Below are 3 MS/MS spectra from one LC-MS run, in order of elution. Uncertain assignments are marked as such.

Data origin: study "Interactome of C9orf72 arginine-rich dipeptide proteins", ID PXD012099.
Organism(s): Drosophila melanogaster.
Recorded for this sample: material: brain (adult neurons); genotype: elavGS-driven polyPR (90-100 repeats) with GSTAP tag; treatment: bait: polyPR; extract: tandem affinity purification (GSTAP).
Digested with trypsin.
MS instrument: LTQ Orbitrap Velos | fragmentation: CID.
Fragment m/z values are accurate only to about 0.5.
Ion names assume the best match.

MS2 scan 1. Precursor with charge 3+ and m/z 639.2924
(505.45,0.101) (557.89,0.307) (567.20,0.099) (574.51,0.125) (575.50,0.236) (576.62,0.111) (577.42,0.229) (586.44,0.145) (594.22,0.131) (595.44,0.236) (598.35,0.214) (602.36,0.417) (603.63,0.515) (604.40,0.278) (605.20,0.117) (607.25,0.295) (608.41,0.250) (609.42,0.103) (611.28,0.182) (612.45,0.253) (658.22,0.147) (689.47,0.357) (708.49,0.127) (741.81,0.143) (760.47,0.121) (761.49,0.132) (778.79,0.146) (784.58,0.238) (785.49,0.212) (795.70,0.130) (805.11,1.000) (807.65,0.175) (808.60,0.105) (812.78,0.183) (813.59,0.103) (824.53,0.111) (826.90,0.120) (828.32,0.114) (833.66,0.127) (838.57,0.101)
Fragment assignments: y14++ = 805.11 | y5 = 602.36 | y6 = 689.47 | b9++ = 557.89 | y13++ = 761.49 | y4 = 505.45
Top candidate: (cam)-SYSGREFDDLSPTEQK, probability 30%; or something else, probability 70%
Neutral mass: 1914.855 Da

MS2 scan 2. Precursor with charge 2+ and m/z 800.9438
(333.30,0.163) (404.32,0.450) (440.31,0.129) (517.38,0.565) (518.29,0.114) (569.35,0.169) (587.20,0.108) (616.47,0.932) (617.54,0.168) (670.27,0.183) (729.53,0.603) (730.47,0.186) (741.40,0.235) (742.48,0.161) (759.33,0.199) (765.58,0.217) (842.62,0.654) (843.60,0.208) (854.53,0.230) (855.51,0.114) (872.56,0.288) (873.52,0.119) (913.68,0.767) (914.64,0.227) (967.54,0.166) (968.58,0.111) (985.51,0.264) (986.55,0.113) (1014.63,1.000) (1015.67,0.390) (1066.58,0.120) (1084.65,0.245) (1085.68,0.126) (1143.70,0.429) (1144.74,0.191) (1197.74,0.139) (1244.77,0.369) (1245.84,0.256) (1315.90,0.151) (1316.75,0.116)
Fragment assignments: y9 = 1014.63 | y5 = 616.47 | y8 = 913.68 | y7 = 842.62 | y6 = 729.53 | y4 = 517.38 | y3 = 404.32 | y10 = 1143.70 | y9 isotope = 1015.67 | y11 = 1244.77 | b9 = 872.56 | b10 = 985.51 | y11 isotope = 1245.84 | b11 = 1084.65 | b8-H2O = 741.40 | b9-H2O = 854.53 | y8 isotope = 914.64 | y7 isotope = 843.60 | b8 = 759.33 | y10 isotope = 1144.74 | y6 isotope = 730.47 | b6-H2O = 569.35 | y5 isotope = 617.54 | b10-H2O = 967.54 | y2 = 333.30 | y12 = 1315.90 | b12 = 1197.74 | b5-H2O = 440.31 | b11 isotope = 1085.68 | b11-H2O = 1066.58 | b9 isotope = 873.52 | y12 isotope = 1316.75 | y4 isotope = 518.29 | b9-H2O isotope = 855.51 | b10 isotope = 986.55 | b10-H2O isotope = 968.58 | b6 = 587.20
Top candidate: VGEATETALIVLAE(cam)K, probability 70%; or something else, probability 30%
Neutral mass: 1599.873 Da

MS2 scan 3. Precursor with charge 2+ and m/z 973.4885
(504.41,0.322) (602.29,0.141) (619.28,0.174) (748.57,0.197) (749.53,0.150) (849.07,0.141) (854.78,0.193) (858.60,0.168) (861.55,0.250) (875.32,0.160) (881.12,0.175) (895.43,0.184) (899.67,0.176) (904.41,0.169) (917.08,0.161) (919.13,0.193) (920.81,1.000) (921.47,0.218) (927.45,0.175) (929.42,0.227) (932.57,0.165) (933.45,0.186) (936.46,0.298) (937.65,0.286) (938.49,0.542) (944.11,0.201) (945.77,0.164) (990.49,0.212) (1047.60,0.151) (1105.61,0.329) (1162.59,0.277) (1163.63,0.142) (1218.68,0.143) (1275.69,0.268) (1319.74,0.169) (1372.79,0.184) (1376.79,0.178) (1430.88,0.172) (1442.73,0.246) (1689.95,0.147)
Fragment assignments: b8-H2O = 938.49 | y9 = 1105.61 | y4 = 504.41 | y7 = 861.55 | b12 = 1442.73 | y8 = 990.49 | y6 = 748.57 | y5 = 619.28 | y11 = 1319.74 | y14 = 1689.95 | y10 = 1218.68 | y5-NH3 = 602.29
Top candidate: (cam)-AKLEQTLDELEDSLER, probability 45%; or AKLEQTLDE(cam)LEDSLER, probability 15%; or AKLEQTLD(cam)ELEDSLER, probability 5%; or AKLE(cam)QTLDELEDSLER, probability 5%; or something else, probability 30%
The peaks do not settle the modification site.
Neutral mass: 1944.962 Da